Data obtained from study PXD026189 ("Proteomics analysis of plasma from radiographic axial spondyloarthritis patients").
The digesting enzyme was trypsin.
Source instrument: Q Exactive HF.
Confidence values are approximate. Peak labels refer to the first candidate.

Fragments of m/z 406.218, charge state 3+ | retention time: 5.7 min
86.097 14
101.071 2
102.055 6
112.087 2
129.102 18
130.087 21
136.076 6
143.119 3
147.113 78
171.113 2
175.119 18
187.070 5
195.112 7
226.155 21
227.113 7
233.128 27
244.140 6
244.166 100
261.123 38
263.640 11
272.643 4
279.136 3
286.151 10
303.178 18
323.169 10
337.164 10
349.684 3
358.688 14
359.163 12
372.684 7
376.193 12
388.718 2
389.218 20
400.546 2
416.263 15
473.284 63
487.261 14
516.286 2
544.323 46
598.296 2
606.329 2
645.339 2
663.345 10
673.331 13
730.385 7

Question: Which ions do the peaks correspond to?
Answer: 175.119 (y1 +R), 303.178 (y2 +Q), 416.263 (y3 +L), 473.284 (y4 +G), 544.323 (y5 +A), 730.385 (y7 +GQ[Deamidated]), 244.140 (b2 +SR), 359.163 (b3 +D), 487.261 (b4 +K), 272.643 (b5 2+ +G), 673.331 (b6 +Q[Deamidated]), 337.164 (b6 2+), 372.684 (b7 2+ +A), 286.151 (y2-NH3), 227.113 (b2-NH3), 263.640 (b5-H2O 2+), 400.546 (parent-NH3 3+), 86.097 (immonium L/I), 101.071 (immonium Q), 112.087 (immonium R-NH3)

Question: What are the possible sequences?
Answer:
1. SRDKGQ[Deamidated]AGLQR 0.98

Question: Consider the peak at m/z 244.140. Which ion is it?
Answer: The peak at m/z 244.140 is the ion b2, which here means the first 2 residues (SR), charge 1+.

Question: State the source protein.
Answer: Complement C4-A (C4A, P0C0L4), residues 746 to 756; number of other genes with the same peptide: 1.